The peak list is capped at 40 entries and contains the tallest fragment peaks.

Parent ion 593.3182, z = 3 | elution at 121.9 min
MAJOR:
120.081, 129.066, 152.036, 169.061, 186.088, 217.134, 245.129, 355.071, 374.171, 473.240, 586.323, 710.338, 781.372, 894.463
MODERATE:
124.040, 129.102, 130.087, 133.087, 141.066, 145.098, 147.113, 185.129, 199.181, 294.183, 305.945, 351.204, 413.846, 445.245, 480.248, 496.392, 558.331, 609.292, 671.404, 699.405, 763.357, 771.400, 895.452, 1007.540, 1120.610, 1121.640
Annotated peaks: 147.113: y1+; 294.183: y2+; 351.204: y3+; 480.248: y4+; 609.292: y5+; 710.338: y6+; 781.372: y7+; 894.463: y8+; 1007.540: y9+; 1120.610: y10+; 186.088: b2+; 771.400: b7+; 129.102: y1-H2O+; 130.087: y1-NH3+; 763.357: y7-H2O+; 169.061: b2-NH3+; 185.129: int IA; 217.134: int PF-CO; 245.129: int PF; 374.171: int PFE; 473.240: int PFEV; 586.323: int PFEVL; 699.405: int PFEVLL; 120.081: F immonium
Putative IDs: {"GQPFEVLLIATEEGFK": "99%"}
Modified residues: none
Formula: C83H128N18O25
Monoisotopic mass: 1776.9298 Da
Precursor mass error: +1.7 ppm
Bonds covered: 11 of 15
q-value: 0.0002
Organism: Mus musculus
Precursor neutral mass: 1776.933 Da

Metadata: The biological material was derived from Mus musculus. Peptides were produced with trypsin as the protease. Instrument used: Q Exactive HF.